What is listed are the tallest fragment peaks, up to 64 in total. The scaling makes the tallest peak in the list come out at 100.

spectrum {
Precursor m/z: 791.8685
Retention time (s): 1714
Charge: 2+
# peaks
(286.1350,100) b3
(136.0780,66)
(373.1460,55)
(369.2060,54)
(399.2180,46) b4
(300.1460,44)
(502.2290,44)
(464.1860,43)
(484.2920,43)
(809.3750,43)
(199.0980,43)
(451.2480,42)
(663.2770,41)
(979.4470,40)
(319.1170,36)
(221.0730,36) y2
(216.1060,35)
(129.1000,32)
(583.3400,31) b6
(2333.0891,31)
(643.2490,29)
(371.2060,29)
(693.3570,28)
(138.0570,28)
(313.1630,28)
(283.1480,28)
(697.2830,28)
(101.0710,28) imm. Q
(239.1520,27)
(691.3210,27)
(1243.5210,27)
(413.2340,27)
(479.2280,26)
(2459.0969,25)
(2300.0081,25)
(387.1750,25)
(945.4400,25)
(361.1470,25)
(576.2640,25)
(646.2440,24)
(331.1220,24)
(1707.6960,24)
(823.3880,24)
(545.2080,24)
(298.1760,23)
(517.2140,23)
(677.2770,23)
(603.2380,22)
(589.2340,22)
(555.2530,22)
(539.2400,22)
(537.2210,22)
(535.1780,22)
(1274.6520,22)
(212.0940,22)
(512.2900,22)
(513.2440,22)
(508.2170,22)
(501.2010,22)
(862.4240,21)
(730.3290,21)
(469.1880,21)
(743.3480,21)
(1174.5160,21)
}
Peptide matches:
- VADLLASFNDQSTSD: strong
Molecular formula: C66H103N17O28 | Calculated mass: 1581.7158 Da | Precursor mass error: +4.2 ppm | Explained intensity: 12% | Cleavages seen: 4 of 14 | Protein: Ubiquitin thioesterase OTUB1 (OTUB1, Q96FW1) | Residues: 155-169 | Organism: Homo sapiens | Residues whose order the peaks leave open: V1-D3, L5-A6, S7-T13, S14-D15

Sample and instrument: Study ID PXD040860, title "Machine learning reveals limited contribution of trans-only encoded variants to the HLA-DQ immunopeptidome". Organism(s): Homo sapiens. Sample conditions: run type: fraction series; strain: IHW09061; material: HLA-homozygous B lymphoblastoid cells; medium: RPMI with 15% fetal bovine serum and sodium pyruvate; extract: HLA-DQ-bound peptides (SPVL3 antibody affinity eluate); fraction: RP-HPLC fraction 23. The spectra come from peptides that were not subjected to protease digestion. Instrument: TripleTOF 5600.